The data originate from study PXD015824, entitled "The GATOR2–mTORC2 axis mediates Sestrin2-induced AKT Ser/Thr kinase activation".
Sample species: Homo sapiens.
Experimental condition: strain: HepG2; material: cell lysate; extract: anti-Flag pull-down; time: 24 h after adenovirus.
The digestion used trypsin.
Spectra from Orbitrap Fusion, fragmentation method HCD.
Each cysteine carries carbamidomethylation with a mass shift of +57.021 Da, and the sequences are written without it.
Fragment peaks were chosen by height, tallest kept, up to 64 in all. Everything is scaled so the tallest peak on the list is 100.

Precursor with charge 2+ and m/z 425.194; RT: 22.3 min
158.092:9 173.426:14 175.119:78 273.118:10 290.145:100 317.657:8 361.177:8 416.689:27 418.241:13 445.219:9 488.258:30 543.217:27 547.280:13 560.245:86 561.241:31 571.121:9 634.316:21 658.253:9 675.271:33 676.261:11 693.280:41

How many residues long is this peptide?
Peptide length = 8 residues.

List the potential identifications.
{"RGGSSDDR": "98%"}

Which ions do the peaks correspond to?
158.092 is y1-NH3; 175.119 is y1; 273.118 is y2-NH3; 290.145 is y2; 416.689 is precursor-NH3^2+; 445.219 is b5; 543.217 is b6-NH3; 560.245 is b6; 658.253 is b7-NH3; 675.271 is b7; 676.261 is y7-NH3; 693.280 is y7